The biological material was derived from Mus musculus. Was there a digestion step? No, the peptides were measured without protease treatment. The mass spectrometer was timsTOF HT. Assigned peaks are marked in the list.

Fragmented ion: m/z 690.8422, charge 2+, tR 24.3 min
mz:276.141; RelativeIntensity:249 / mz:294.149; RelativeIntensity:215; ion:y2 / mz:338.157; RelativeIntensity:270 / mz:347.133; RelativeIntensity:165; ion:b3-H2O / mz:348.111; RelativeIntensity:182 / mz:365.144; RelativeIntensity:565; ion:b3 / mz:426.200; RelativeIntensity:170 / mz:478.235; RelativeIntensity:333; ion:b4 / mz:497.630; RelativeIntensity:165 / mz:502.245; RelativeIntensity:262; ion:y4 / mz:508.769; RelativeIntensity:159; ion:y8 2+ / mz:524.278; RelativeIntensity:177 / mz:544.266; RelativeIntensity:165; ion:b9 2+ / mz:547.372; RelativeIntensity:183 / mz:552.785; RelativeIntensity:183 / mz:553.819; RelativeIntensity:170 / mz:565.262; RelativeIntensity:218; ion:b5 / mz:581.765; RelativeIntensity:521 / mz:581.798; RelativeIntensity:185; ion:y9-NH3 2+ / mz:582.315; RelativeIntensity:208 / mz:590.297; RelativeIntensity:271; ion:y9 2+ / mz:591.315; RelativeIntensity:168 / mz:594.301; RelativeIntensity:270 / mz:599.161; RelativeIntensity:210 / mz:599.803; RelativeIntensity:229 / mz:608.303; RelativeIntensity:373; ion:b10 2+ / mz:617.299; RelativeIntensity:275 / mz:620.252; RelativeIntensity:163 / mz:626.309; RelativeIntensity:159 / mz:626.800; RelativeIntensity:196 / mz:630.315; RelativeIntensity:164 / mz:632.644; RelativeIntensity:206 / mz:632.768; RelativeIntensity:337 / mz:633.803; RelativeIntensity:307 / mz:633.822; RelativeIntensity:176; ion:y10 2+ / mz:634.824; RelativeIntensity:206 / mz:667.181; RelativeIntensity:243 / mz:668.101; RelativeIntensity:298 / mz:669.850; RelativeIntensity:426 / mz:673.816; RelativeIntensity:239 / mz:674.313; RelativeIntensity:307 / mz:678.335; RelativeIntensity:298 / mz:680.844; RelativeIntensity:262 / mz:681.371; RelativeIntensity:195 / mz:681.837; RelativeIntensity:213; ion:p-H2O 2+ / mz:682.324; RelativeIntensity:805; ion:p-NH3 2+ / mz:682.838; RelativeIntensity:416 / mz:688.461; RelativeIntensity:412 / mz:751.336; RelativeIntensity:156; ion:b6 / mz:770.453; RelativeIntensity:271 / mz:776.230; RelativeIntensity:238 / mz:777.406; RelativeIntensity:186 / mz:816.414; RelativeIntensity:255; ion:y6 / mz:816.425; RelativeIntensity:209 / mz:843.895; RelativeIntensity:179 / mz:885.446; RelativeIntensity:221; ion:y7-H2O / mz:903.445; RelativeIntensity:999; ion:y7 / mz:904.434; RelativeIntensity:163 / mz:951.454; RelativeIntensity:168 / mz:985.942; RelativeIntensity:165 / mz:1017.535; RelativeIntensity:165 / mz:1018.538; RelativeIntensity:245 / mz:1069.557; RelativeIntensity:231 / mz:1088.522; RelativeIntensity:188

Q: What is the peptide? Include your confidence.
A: NSYLSWKAHQF, firm

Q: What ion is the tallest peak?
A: m/z 903.445 is due to y7, that is, the last 7 residues (SWKAHQF), charge 1+.

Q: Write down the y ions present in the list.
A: y2, y4, y6, y7, y8, y9 and y10.